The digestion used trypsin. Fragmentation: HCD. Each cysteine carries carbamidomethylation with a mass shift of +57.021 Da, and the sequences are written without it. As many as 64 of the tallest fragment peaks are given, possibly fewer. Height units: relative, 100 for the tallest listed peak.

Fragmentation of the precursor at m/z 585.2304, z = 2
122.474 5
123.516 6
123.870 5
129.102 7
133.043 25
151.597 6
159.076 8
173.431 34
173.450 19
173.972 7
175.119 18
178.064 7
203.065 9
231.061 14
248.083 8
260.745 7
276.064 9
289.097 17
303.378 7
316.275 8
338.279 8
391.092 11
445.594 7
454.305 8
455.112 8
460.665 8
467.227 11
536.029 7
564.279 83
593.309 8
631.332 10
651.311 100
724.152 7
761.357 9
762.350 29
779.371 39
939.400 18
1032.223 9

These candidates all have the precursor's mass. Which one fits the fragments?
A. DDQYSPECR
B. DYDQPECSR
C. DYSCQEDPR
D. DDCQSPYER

DDCQSPYER (D). Count of matched b and y ions: 3 for A, 1 for B, 1 for C and 8 for D.

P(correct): 0.99
Fragment ions:
| m/z | ion |
|---|---|
| 175.119 | y1 |
| 467.227 | y3 |
| 564.279 | y4 |
| 651.311 | y5 |
| 779.371 | y6 |
| 939.400 | y7 |
| 231.061 | b2 |
| 391.092 | b3 |
| 761.357 | y6-18 |
| 762.350 | y6-17 |
| 203.065 | a2 |
| 276.064 | int(DC) |
| 289.097 | int(CQ) |
| 133.043 | imm(C(cam)) |